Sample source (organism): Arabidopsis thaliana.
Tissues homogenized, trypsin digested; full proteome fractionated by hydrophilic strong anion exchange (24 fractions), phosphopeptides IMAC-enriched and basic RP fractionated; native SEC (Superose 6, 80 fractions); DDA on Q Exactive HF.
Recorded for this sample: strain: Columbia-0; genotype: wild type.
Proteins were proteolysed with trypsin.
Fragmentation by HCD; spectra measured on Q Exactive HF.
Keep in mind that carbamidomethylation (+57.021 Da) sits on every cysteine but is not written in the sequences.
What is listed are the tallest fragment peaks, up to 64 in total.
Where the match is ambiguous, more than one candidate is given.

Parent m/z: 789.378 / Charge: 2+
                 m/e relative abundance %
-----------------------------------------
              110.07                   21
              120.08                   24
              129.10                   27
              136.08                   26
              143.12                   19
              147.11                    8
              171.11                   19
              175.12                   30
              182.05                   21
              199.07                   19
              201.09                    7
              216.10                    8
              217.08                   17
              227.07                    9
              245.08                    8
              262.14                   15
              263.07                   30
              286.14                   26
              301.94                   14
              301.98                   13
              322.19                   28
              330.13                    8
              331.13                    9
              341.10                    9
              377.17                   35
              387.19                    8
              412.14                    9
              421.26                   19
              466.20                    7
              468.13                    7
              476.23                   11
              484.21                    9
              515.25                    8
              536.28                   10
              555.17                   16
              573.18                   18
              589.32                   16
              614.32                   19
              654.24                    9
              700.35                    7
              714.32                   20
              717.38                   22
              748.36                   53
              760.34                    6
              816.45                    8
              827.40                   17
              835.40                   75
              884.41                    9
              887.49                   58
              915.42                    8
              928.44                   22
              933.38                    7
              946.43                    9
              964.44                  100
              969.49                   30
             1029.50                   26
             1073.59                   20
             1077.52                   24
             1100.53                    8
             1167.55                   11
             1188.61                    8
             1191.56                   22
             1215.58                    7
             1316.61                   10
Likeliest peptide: VADTNLESPDDFVR
Posterior probability: 0.99
Competing matches: none
Mods: none | Molecular formula: C67H104N18O26 | Monoisotopic mass: 1576.7369 Da | Share of listed intensity explained: 40% | Bond coverage: 10 of 13 | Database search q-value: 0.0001 | Order taken from the database: V1-A2, P9-D10, F12-V13
Labelled peaks:
964.44: y_8
835.40: y_7
748.36: y_6
175.12: y_1
286.14: b_3
120.08: imm(F)
1077.52: y_9
1191.56: y_10
421.26: y_3
171.11: b_2
614.32: b_6
143.12: a_2
536.28: y_4
946.43: y_8-18
331.13: int(DTN)
484.21: b_5-17
387.19: b_4
Probably mixed in: EDGSDSVAVQLVDDK (2+), giving y_1 147.11, b_2 245.08, y_2 262.14, y_3 377.17, y_4 476.23, y_5 589.32, y_6 717.38, y_8 887.49, y_10 1073.59, y_11 1188.61